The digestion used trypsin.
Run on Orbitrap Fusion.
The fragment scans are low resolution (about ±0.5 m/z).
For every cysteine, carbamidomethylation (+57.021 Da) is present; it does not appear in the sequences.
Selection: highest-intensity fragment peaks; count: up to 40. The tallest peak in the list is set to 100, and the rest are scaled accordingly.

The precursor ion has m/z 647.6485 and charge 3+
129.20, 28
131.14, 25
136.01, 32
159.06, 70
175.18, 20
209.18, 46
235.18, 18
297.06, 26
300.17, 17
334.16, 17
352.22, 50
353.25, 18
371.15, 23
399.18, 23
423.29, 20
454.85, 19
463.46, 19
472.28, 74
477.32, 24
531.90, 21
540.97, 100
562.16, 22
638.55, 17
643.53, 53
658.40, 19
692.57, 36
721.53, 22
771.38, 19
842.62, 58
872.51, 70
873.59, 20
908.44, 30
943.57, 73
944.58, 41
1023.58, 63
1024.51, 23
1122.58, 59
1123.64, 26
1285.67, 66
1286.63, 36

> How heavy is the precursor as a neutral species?
With 1.00728 as the proton mass, (m/z − 1.00728) × 3 = 1939.924 Da.

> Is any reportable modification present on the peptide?
No modifications to list.

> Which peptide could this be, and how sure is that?
* TGVGGGAGVYVDTDSKNSTR, high

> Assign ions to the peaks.
a2 at 131.14, imm(Y) at 136.01, b2 at 159.06, y1 at 175.18, y8 2+ at 454.85, a7 at 472.28, y4 at 477.32, y10 2+ or y17 3+ at 562.16, y11 2+ at 643.53, y6 at 692.57, y13 2+ at 721.53, y17 2+ at 842.62, y8 at 908.44, y9 at 1023.58, y9 13C at 1024.51, y10 at 1122.58, y10 13C at 1123.64, y11 at 1285.67, y11 13C at 1286.63